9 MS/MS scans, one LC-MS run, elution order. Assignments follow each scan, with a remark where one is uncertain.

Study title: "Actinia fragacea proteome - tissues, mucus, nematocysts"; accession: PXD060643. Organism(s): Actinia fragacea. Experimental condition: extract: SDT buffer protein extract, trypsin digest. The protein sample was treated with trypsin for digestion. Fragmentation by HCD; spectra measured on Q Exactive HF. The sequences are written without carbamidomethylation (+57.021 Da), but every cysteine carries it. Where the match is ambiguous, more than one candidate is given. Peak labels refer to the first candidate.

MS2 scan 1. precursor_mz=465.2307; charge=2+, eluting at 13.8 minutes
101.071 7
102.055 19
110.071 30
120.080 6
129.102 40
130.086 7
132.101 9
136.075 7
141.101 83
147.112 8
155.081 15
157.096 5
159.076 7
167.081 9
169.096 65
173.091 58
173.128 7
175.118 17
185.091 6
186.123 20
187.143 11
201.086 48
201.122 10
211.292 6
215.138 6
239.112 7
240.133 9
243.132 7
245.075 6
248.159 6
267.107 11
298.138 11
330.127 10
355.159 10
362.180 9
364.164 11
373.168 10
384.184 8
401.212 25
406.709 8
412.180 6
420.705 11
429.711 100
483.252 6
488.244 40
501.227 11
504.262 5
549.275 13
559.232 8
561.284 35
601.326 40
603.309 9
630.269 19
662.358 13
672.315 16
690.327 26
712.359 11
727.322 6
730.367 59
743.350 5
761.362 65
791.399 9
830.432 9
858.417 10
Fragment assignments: 132.101 y1 +L; 504.262 y4 +KDE; 561.284 y5 +G; 690.327 y6 +E; 761.362 y7 +A; 858.417 y8 +P; 429.711 y8^2; 169.096 b2 +AP; 240.133 b3 +A; 243.132 y2-H2O; 672.315 y6-H2O; 743.350 y7-H2O; 420.705 y8-H2O^2; 141.101 a2; 298.138 int PAE; 355.159 int PAEG; 373.168 int KDE; 483.252 int PAEGK; 102.055 imm E
Peptide: APAEGKDEL
Match confidence: very strong, 99%
Not ruled out: none close
Order not fixed by the main ion series: K6-E8

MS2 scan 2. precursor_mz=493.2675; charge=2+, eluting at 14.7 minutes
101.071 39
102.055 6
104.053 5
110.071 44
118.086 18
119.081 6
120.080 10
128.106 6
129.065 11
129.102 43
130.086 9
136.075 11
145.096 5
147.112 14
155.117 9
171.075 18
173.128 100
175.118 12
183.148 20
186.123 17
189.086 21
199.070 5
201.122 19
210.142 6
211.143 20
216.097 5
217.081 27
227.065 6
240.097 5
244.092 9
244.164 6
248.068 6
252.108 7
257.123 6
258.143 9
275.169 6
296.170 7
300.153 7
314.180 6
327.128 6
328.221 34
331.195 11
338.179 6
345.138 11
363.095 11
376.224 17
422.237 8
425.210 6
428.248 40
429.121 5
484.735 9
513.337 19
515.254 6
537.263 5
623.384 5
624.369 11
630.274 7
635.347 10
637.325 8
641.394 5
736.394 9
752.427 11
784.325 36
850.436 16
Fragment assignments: none made
Peptide: unassigned

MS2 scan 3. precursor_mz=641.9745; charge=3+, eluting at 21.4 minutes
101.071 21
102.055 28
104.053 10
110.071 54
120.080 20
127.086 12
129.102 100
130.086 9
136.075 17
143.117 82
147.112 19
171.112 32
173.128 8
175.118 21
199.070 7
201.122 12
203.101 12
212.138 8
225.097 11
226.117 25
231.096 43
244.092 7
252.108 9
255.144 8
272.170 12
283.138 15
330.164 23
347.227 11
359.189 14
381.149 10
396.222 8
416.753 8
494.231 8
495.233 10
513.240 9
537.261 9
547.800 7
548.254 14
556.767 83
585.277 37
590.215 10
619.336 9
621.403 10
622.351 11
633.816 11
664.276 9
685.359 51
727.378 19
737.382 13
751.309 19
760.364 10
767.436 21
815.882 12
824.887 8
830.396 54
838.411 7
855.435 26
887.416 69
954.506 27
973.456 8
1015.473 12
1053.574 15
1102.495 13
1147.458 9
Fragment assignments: 685.359 y6; 973.456 b9; 1102.495 b10 +E; 102.055 y1-H2O; 101.071 imm Q; 110.071 imm H; 120.080 imm F
Peptide: KGPEEFAVDEHPRPQST
Match confidence: weak, 60%
Not ruled out: none close

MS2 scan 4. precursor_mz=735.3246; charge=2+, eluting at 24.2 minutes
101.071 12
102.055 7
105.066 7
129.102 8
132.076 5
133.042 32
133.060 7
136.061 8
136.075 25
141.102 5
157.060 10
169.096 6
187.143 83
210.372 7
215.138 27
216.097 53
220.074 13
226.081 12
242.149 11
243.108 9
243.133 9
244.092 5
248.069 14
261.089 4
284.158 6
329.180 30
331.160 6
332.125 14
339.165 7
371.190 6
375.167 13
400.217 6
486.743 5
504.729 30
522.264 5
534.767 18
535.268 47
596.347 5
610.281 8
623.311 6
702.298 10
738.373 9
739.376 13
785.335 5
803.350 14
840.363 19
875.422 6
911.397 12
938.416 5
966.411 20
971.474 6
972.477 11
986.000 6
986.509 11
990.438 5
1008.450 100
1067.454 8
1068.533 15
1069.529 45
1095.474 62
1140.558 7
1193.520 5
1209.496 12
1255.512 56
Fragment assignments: 623.311 y5; 840.363 y7 +GC; 911.397 y8 +A; 1008.450 y9 +P; 504.729 y9^2; 1095.474 y10 +S; 1255.512 y11 +C; 215.138 b2 +TI; 375.167 b3 +C; 990.438 y9-H2O; 187.143 a2; 141.102 int PA-CO; 169.096 int PA; 220.074 int CS-CO; 248.069 int CS; 133.042 imm C(cam); 136.075 imm Y
Peptide: TICSPAGCRPTYS
Match confidence: very strong, 99%
Not ruled out: none close
Order not fixed by the main ion series: T1-I2, G7-C8, R9-S13

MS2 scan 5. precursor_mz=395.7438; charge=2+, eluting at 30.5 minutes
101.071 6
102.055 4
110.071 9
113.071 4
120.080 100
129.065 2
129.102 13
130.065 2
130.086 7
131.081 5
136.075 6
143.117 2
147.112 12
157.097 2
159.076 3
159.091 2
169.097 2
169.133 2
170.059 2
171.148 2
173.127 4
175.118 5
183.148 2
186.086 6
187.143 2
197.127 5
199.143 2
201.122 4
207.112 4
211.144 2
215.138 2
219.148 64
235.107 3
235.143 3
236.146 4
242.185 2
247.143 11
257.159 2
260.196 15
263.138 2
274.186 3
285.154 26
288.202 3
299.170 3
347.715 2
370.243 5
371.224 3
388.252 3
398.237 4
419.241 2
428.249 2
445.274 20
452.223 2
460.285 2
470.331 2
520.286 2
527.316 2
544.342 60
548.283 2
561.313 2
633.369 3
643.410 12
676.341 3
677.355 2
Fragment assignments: 147.112 y1 +K; 260.196 y2 +L; 388.252 y3 +Q; 445.274 y4 +G; 544.342 y5 +V; 643.410 y6 +V; 247.143 b2 +FV; 129.102 y1-H2O; 130.086 y1-NH3; 242.185 y2-H2O; 370.243 y3-H2O; 371.224 y3-NH3; 428.249 y4-NH3; 527.316 y5-NH3; 219.148 a2; 157.097 int VG; 171.148 int VV-CO; 186.086 int GQ; 199.143 int VV; 285.154 int VGQ; 299.170 int GQL; 398.237 int VGQL; 101.071 imm Q; 120.080 imm F
Peptide: FVVGQLK
Match confidence: very strong, 99%
Not ruled out: none close
Order not fixed by the main ion series: none

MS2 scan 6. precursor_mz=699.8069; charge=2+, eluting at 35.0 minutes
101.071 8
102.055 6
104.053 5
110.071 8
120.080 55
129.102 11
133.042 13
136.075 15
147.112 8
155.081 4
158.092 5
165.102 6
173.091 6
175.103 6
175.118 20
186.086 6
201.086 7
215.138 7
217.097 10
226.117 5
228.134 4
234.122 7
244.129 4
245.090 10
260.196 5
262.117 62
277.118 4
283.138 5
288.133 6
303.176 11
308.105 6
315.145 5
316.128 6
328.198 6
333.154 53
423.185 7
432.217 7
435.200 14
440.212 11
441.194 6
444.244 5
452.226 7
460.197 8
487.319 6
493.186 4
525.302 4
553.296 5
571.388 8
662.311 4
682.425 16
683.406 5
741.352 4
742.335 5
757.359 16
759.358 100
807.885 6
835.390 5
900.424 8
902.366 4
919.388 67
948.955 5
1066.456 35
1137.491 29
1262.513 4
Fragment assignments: 175.118 y1 +R; 303.176 y2 +Q; 432.217 y3 +E; 662.311 y5 +TE; 759.358 y6 +P; 919.388 y7 +C; 460.197 y7^2; 1066.456 y8 +F; 1137.491 y9 +A; 262.117 b2 +FN; 333.154 b3 +A; 158.092 y1-NH3; 741.352 y6-H2O; 742.335 y6-NH3; 902.366 y7-NH3; 245.090 b2-NH3; 315.145 b3-H2O; 316.128 b3-NH3; 234.122 a2; 186.086 int NA; 308.105 int FC; 493.186 int NAFC; 101.071 imm Q; 102.055 imm E; 120.080 imm F; 133.042 imm C(cam)
Peptide: FNAFCPTEEQR
Match confidence: very strong, 99%
Not ruled out: none close
Order not fixed by the main ion series: F1-N2, T7-E8

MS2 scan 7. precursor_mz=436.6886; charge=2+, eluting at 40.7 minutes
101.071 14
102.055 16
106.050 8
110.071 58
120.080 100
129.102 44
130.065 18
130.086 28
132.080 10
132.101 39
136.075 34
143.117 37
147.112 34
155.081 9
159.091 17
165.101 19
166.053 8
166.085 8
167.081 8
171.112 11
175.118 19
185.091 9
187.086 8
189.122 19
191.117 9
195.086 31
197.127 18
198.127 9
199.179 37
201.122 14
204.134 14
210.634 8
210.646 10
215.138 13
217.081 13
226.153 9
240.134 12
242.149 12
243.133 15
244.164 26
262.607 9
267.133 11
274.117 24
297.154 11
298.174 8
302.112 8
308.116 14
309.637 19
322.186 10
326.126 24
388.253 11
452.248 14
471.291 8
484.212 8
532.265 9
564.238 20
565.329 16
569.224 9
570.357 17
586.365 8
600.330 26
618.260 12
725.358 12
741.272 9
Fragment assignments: 132.101 y1 +L; 189.122 y2 +G; 195.086 b2 +HG; 326.126 b3 +M; 569.224 b5 +WG; 741.272 b7 +DG; 171.112 y2-H2O; 308.116 b3-H2O; 110.071 imm H; 159.091 imm W
Peptide: HGMWGDGL
Match confidence: very strong, 98%
Not ruled out: none close
Order not fixed by the main ion series: H1-G2, W4-G5

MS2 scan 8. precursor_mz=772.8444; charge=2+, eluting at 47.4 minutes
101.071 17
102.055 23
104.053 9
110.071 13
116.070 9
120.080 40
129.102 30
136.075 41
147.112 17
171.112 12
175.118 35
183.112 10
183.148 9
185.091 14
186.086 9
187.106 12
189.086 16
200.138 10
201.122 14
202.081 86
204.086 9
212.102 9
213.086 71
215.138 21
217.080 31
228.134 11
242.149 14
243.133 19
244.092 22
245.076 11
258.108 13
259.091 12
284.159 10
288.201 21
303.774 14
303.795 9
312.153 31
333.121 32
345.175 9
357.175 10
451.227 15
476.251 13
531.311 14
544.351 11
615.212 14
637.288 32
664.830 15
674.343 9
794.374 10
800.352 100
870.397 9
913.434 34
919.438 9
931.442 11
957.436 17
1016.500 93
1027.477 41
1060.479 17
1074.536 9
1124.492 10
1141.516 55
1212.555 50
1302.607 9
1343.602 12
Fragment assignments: 175.118 y1 +R; 451.227 y3 +FE; 637.288 y5 +GE; 800.352 y6 +Y; 913.434 y7 +I; 1027.477 y8 +N; 1141.516 y9 +N; 1212.555 y10 +A; 1343.602 y11 +M; 202.081 b2 +SN; 333.121 b3 +M; 1124.492 y9-NH3; 615.212 b6-NH3; 186.086 int AN; 200.138 int NI-CO; 228.134 int NI; 102.055 imm E; 104.053 imm M; 120.080 imm F; 136.075 imm Y
Peptide: SNMANNIYGEFER
Match confidence: very strong, 99%
Not ruled out: none close
Order not fixed by the main ion series: S1-N2, G9-E10, F11-E12

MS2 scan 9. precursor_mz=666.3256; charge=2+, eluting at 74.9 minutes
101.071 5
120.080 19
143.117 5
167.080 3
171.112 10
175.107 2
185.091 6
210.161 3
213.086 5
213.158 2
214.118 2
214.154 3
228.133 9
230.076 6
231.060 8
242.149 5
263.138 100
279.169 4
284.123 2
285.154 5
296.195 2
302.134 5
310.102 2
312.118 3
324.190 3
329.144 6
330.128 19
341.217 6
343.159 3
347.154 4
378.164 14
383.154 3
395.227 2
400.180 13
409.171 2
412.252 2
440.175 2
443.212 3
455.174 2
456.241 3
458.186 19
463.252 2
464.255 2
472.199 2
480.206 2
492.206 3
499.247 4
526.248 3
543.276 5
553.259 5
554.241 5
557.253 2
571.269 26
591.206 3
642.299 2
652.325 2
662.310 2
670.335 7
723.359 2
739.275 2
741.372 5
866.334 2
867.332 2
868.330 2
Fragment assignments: 263.138 y2 +PF; 378.164 y3 +D; 492.206 y4 +N; 662.310 y6 +AV; 231.060 b2 +DD; 330.128 b3 +V; 458.186 b4 +Q; 571.269 b5 +L; 670.335 b6 +V; 741.372 b7 +A; 312.118 b3-H2O; 440.175 b4-H2O; 553.259 b5-H2O; 554.241 b5-NH3; 652.325 b6-H2O; 723.359 b7-H2O; 302.134 a3; 543.276 a5; 143.117 int VA-CO; 171.112 int VA; 185.091 int DP-CO; 213.086 int DP; 213.158 int LV; 214.118 int VN; 214.154 int QL-CO; 228.133 int VQ; 230.076 int ND; 242.149 int QL; 285.154 int AVN; 329.144 int VND; 341.217 int VQL; 343.159 int DVQ; 400.180 int AVND; 412.252 int QLVA; 456.241 int DVQL; 101.071 imm Q; 120.080 imm F
Peptide: DDVQLVAVNDPF
Match confidence: very strong, 99%
Not ruled out: none close
Order not fixed by the main ion series: P11-F12